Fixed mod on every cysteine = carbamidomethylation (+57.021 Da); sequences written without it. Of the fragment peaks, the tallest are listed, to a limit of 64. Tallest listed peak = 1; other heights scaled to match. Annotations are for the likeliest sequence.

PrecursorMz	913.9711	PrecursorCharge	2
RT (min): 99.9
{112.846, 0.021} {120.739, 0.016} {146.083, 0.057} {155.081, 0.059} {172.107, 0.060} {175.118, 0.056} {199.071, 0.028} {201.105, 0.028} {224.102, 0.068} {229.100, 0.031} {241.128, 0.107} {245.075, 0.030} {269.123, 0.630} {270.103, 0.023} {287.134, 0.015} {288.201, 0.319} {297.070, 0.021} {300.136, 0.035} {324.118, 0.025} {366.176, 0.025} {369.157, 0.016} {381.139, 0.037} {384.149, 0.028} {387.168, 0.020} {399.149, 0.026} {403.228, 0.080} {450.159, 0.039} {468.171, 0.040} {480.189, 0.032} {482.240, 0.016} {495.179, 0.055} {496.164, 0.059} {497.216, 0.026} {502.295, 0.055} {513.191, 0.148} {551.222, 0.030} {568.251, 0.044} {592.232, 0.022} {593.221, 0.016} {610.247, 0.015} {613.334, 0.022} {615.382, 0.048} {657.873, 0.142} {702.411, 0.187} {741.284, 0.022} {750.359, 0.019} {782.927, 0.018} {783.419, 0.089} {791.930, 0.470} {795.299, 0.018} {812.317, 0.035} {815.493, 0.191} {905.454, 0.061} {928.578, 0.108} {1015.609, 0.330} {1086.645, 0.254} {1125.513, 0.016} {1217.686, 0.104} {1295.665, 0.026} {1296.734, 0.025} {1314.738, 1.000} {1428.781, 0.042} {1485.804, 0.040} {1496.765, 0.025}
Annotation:
175.12	y1
288.20	y2
403.23	y3
502.30	y4
615.38	y5
702.41	y6
815.49	y7
928.58	y8
1015.61	y9
1086.65	y10
1217.69	y11
1314.74	y12
657.87	y12^2
1428.78	y13
1485.80	y14
791.93	y15^2
245.08	b2
399.15	b4
513.19	b5
610.25	b6
741.28	b7
812.32	b8
1125.51	b11
1296.73	y12-H2O
782.93	y15-H2O^2
783.42	y15-NH3^2
324.12	b3-H2O
381.14	b4-H2O
495.18	b5-H2O
496.16	b5-NH3
592.23	b6-H2O
593.22	b6-NH3
795.30	b8-NH3
905.45	parent-NH3^2
155.08	int. PG
201.11	int. PM-CO
229.10	int. PM
269.12	int. PGN
300.14	int. PMA
366.18	int. PGNP
384.15	int. DPGN
387.17	int. PMAS
497.22	int. PGNPM
568.25	int. PGNPMA
613.33	int. PMASLL
Likeliest peptide: EDPGNPMASLLSLVDLR (almost certain)
Formula: C78H131N21O27S | Precursor mass error: +1.8 ppm | Share of listed intensity explained: 89% | Cleavages seen: 15 of 16 | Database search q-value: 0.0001 | Order not fixed by the main ion series: E1-D2

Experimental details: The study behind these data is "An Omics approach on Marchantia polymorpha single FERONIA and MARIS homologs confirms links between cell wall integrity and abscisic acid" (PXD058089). Organism: Marchantia polymorpha. Conditions of this sample: run type: fraction series; material: thallus with rhizoids; pooled conditions: Tak-1, Tak-2, Mpfer-1, Mpmri-1; extract: strong cation exchange fractionation; fraction: SCX fraction 7. Enzymatic digestion was performed using trypsin. How were the spectra acquired? On Q Exactive Plus, using HCD.